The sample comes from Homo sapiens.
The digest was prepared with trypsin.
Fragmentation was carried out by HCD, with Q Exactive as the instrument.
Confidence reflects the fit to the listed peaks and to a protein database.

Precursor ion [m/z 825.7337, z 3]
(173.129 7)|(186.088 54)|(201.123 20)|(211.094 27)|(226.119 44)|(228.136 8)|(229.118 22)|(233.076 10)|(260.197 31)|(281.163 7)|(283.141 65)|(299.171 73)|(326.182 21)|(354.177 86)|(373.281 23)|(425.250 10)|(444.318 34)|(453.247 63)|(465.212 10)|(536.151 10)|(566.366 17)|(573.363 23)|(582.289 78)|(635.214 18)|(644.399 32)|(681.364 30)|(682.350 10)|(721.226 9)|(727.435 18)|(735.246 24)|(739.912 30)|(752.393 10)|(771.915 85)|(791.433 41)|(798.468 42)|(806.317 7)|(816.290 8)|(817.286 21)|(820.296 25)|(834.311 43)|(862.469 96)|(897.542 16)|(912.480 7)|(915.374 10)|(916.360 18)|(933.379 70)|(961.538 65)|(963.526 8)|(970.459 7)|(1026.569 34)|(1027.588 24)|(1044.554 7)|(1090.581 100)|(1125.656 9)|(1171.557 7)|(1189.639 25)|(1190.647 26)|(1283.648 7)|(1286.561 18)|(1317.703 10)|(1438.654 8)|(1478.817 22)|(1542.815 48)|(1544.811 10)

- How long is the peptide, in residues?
  Residue count: 25.

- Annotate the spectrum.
  186.088 = b2; 201.123 = int ID-CO; 226.119 = int PGA; 228.136 = int GAV; 229.118 = int ID; 260.197 = y2; 281.163 = b3-H2O; 283.141 = int PGAG; 299.171 = b3; 354.177 = int PGAGA; 373.281 = y3; 444.318 = y4; 453.247 = int PGAGAV; 573.363 = y5; 644.399 = y6; 727.435 = y7-CH4SO; 735.246 = b7; 739.912 = y16-CH4SO++; 771.915 = y16++; 791.433 = y7; 798.468 = y8-CH4SO; 806.317 = a8; 817.286 = b8-NH3; 834.311 = b8; 862.469 = y8; 897.542 = y9-CH4SO; 915.374 = b9-H2O; 916.360 = b9-NH3; 933.379 = b9; 961.538 = y9; 1090.581 = y10; 1125.656 = y11-CH4SO; 1189.639 = y11; 1190.647 = y11 13C; 1286.561 = b14; 1317.703 = y13; 1478.817 = y16-CH4SO; 1542.815 = y16

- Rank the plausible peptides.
  NAIDDGC[+45.9877]VVPGAGAVEVAM[+15.9949]AEALIK
Match confidence: near certain

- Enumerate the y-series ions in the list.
  y2, y3, y4, y5, y6, y7, y8, y9, y10, y11, y13 and y16.

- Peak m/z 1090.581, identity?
  The ion y10 gives the peak at m/z 1090.581; it corresponds to the last 10 residues (EVAMAEALIK), charge 1+.

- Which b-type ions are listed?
  b2, b3, b7, b8, b9 and b14.